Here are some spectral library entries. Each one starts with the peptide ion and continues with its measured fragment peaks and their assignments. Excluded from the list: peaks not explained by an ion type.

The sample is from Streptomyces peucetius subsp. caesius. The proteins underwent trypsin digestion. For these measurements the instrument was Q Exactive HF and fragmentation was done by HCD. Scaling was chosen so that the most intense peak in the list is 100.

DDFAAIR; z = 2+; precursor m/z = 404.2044
86.097	30	L/I immonium
88.040	9	a1
112.087	3	R-NH3 immonium
115.087	2	int AA-CO
120.081	100	F immonium
143.082	2	int AA
157.134	6	int AI-CO
158.093	6	y1-NH3
175.119	34	y1
185.129	5	int AI
191.118	5	int FA-CO
203.067	16	a2
219.114	4	int FA
231.062	11	b2
271.177	5	y2-NH3
288.204	7	y2
290.150	2	int FAA
342.214	4	y3-NH3
359.241	33	y3
378.131	3	b3
413.251	2	y4-NH3
430.278	40	y4
560.323	8	y5-NH3
577.349	15	y5
Match probability: 0.99

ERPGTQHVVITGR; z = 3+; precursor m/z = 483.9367
101.071	4	Q immonium
110.072	100	H immonium
112.087	5	R-NH3 immonium
131.080	3	int GT-CO
158.093	9	y1-NH3
159.077	11	int GT
175.120	19	y1
185.165	4	int VI-CO
209.139	5	int HV-CO
213.159	3	int VI
215.114	4	y2-NH3
215.137	3	int IT
232.141	6	y2
237.135	6	int HV
269.124	9	b2-NH3
286.151	10	b2
316.161	8	y3-NH3
333.189	12	y3
391.237	3	y7^2
394.695	4	b7-H2O^2
403.700	27	b7^2
446.272	30	y4
453.235	11	b8^2
523.261	3	b5-H2O
541.273	6	b5
545.341	81	y5
582.829	5	y11^2
641.342	13	a6
644.409	38	y6
651.325	4	b6-H2O
669.331	54	b6
781.463	7	y7
806.393	14	b7
Match probability: 0.99

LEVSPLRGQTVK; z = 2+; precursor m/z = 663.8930
101.072	4	Q immonium
102.055	5	E immonium
129.102	27	y1-H2O
130.087	26	y1-NH3
147.113	40	y1
159.113	5	int VS-CO
173.129	4	int TV-CO
187.107	11	int VS
201.124	7	int TV
215.139	65	a2
243.134	100	b2
246.182	10	y2
342.203	13	b3
347.230	4	y3
411.227	4	b4-H2O
429.235	4	b4
441.265	4	y8-NH3^2
449.779	12	y8^2
493.294	16	y9^2
532.306	6	y5
533.825	4	y10-H2O^2
542.828	27	y10^2
598.346	4	y11-H2O^2
607.351	15	y11^2
654.887	7	p-H2O^2
801.498	4	y7
881.525	5	y8-NH3
898.548	36	y8
980.552	6	b9
985.578	36	y9
1053.602	5	a10
1063.594	5	b10-H2O
1067.625	4	y10-NH3
1081.600	13	b10
1084.648	29	y10
1152.673	11	a11
1180.673	13	b11
1213.693	5	y11
Match probability: 0.99

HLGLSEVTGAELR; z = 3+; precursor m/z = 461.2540
101.071	14	int GA-CO
102.055	24	E immonium
110.072	93	H immonium
112.087	10	R-NH3 immonium
129.066	11	int GA
143.118	32	int LG-CO
158.093	23	y1-NH3
159.077	25	int TG
171.113	15	int LG
173.129	23	int LS-CO
175.119	100	y1
183.113	24	int LS-H2O
201.124	21	int LS
223.156	36	a2
251.151	57	b2
271.177	14	y2-NH3
288.203	65	y2
290.162	10	b3-H2O
308.171	18	b3
393.261	11	a4
417.248	16	y3
421.257	22	b4
488.284	37	y4
490.280	19	b5-H2O
508.285	11	b5
545.305	92	y5
609.336	17	a6
619.321	24	b6-H2O
637.332	56	b6
646.354	81	y6
708.404	11	a7
736.395	11	b7
Match probability: 0.99

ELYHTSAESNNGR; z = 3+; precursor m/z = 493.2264
102.056	46	a1
110.072	44	H immonium
136.076	34	Y immonium
158.093	18	y1-NH3
175.119	26	y1
215.139	21	a2
232.140	33	y2
239.113	11	int HT
301.131	40	int YH
326.144	7	int HTS
329.158	15	y3-NH3
346.183	44	y3
443.197	17	y4-NH3
460.227	50	y4
525.245	23	b4-H2O
530.232	29	y5-NH3
547.258	100	y5
626.293	23	b5-H2O
658.292	13	y6-H2O
659.280	10	y6-NH3
676.300	29	y6
713.321	26	b6-H2O
784.364	26	b7-H2O
913.401	9	b8-H2O
935.418	13	y9
Match probability: 0.99